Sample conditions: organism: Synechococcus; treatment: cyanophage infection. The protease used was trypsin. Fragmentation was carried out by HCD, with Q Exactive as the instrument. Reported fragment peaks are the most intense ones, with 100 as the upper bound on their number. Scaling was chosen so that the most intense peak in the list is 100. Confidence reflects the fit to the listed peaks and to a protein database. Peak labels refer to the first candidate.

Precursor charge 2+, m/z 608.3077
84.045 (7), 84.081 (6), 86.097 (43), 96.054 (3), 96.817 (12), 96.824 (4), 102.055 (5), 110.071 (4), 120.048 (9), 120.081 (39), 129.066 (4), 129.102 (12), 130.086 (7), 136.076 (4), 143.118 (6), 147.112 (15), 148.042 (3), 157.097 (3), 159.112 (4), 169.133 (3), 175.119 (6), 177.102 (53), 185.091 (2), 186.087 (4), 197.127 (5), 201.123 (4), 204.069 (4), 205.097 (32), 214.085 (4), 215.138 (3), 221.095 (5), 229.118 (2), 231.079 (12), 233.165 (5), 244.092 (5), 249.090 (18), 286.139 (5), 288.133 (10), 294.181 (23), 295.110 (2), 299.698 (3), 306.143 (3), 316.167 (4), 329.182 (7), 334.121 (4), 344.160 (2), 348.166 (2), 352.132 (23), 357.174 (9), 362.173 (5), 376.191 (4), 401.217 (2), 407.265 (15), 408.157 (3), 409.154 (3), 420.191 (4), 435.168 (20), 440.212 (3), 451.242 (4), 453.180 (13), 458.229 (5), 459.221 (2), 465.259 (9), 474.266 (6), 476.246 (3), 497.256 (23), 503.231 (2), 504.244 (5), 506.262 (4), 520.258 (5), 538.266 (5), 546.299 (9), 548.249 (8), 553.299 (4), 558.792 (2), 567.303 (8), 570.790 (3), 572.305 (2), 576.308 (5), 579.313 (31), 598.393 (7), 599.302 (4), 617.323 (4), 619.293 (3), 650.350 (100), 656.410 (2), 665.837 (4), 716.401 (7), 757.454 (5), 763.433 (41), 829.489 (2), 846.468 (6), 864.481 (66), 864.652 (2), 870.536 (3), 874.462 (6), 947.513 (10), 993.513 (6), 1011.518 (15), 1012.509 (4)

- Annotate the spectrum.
  147.112 -> y1 +K, 294.181 -> y2 +F, 407.265 -> y3 +L, 579.313 -> y5 +GD, 650.350 -> y6 +A, 763.433 -> y7 +I, 864.481 -> y8 +T, 1011.518 -> y9 +M(ox), 506.262 -> y9^2+, 205.097 -> b2 +GF, 352.132 -> b3 +M(ox), 453.180 -> b4 +T, 129.102 -> y1-H2O, 130.086 -> y1-NH3, 846.468 -> y8-H2O, 947.513 -> y9-CH4SO, 993.513 -> y9-H2O, 474.266 -> y9-CH4SO^2+, 497.256 -> y9-H2O^2+, 570.790 -> y10-H2O^2+, 288.133 -> b3-CH4SO, 334.121 -> b3-H2O, 435.168 -> b4-H2O, 548.249 -> b5-H2O, 619.293 -> b6-H2O, 177.102 -> a2, 576.308 -> precursor-CH4SO^2+, 599.302 -> precursor-H2O^2+, 129.066 -> internal AG, 197.127 -> internal TI-H2O, 201.123 -> internal DL-CO, 215.138 -> internal TI, 221.095 -> internal M(ox)T-CO, 229.118 -> internal DL, 231.079 -> internal M(ox)T-H2O, 244.092 -> internal AGD, 249.090 -> internal M(ox)T, 286.139 -> internal GDL, 295.110 -> internal FM(ox), 344.160 -> internal M(ox)TI-H2O, 357.174 -> internal IAGD, 362.173 -> internal M(ox)TI, 84.081 -> imm. K-NH3, 86.097 -> imm. L/I, 120.081 -> imm. F

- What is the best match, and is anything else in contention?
  GFM(ox)TIAGDLFK [confident]

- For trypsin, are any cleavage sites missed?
  No site was missed.

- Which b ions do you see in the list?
  b2, b3 and b4.

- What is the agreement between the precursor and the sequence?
  The error is +0.2 ppm relative to the theoretical m/z of 608.3075.

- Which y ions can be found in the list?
  y1, y2, y3, y5, y6, y7, y8 and y9.